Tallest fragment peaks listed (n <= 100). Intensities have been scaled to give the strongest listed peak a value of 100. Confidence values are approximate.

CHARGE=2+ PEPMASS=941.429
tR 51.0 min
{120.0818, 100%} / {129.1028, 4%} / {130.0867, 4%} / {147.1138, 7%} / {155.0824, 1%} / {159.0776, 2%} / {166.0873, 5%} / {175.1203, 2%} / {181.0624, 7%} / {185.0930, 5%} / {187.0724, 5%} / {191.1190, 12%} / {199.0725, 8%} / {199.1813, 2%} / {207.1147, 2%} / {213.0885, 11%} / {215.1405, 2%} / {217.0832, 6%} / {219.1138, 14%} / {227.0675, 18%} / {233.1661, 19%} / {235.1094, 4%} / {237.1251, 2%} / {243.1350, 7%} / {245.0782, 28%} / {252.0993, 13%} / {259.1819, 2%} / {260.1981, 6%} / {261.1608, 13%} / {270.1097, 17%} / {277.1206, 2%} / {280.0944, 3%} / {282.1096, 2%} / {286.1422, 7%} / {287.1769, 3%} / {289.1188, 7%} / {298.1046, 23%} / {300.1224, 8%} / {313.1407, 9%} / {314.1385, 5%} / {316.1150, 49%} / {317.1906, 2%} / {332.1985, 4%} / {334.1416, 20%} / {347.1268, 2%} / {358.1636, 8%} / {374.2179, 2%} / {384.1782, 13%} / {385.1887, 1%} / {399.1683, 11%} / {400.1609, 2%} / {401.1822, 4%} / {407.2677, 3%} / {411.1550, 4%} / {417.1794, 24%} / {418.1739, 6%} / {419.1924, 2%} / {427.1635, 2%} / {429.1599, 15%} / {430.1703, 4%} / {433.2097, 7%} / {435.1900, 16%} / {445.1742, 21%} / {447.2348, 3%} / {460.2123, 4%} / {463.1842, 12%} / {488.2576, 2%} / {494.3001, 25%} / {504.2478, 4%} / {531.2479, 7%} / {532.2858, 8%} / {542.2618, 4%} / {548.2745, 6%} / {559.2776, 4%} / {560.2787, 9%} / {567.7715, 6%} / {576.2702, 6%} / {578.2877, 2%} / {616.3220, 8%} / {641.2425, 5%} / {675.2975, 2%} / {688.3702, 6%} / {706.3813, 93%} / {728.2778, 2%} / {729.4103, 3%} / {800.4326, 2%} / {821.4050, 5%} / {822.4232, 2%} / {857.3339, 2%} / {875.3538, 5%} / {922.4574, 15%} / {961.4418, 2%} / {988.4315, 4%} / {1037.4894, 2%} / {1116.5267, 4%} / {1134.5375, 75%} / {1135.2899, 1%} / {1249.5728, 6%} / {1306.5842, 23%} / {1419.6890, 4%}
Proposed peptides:
- EDAFLGDPDTDPDSFLK [0.99]
Modifications: none | Chemical formula: C83H120N18O32 | Theoretical neutral mass: 1880.8316 Da | Explained intensity: 75% | Source protein: Glutathione hydrolase 7 (GGT7, Q9UJ14) | Protein positions: 47-63 | Protein's organism: Homo sapiens | Observed mass: 1880.843 Da | Order not shown by the fragments: E1-D2, P12-D13
Annotation: 120.0818 -> immonium F | 129.1028 -> y1-H2O | 130.0867 -> y1-NH3 | 147.1138 -> y1 | 159.0776 -> internal DA-CO | 185.0930 -> internal DP-CO | 187.0724 -> internal DA | 191.1190 -> internal AF-CO | 207.1147 -> internal SF-CO | 213.0885 -> internal DP | 217.0832 -> a2 | 219.1138 -> internal AF | 227.0675 -> b2-H2O | 233.1661 -> internal FL-CO | 235.1094 -> internal SF | 245.0782 -> b2 | 260.1981 -> y2 | 261.1608 -> internal FL | 270.1097 -> internal GDP | 282.1096 -> internal PDS-H2O | 286.1422 -> internal LGD | 298.1046 -> b3-H2O | 300.1224 -> internal PDS | 314.1385 -> internal PDT | 316.1150 -> b3 | 332.1985 -> internal AFL | 334.1416 -> internal DAF | 407.2677 -> y3 | 433.2097 -> internal FLGD | 435.1900 -> a4 | 445.1742 -> b4-H2O | 463.1842 -> b4 | 494.3001 -> y4 | 548.2745 -> a5 | 560.2787 -> internal PDSFL | 567.7715 -> y10^2+ | 576.2702 -> b5 | 641.2425 -> internal PDTDPD | 688.3702 -> y6-H2O | 706.3813 -> y6 | 821.4050 -> y7 | 922.4574 -> y8 | 1037.4894 -> y9 | 1116.5267 -> y10-H2O | 1134.5375 -> y10 | 1249.5728 -> y11 | 1306.5842 -> y12

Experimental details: The sample material stems from Homo sapiens. Fragmentation by HCD.